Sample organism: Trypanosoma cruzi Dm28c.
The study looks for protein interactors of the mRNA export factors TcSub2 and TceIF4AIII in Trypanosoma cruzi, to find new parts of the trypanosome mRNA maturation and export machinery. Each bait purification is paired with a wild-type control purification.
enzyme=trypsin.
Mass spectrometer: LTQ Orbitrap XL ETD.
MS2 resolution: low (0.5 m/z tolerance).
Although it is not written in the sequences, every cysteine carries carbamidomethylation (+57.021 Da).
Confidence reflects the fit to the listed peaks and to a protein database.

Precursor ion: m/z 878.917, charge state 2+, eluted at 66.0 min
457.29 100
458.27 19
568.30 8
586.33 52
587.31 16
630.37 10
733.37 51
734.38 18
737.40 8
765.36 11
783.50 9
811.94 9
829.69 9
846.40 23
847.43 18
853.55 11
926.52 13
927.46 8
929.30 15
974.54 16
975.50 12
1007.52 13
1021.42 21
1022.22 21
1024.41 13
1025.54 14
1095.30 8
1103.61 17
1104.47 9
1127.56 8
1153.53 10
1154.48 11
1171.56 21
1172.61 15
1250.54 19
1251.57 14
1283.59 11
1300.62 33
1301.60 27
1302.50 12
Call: SSNAFFEQLFEPQGR - 0.99
Theoretical neutral mass: 1755.8216 Da
Matched intensity: 74%
Cleavages seen: 7 of 14
Order taken from the database: S1-F5, P12-R15
Identified fragments:
457.29,y4
458.27,y4+i
568.30,y5-H2O
586.33,y5
587.31,y5+i
733.37,y6
734.38,y6+i
765.36,b7-H2O
846.40,y7
974.54,y8
975.50,y8+i
1007.52,b9-NH3
1024.41,b9
1103.61,y9
1104.47,y9+i
1153.53,b10-H2O
1154.48,b10-NH3
1171.56,b10
1172.61,b10+i
1250.54,y10
1251.57,y10+i
1283.59,b11-NH3
1300.62,b11
1301.60,b11+i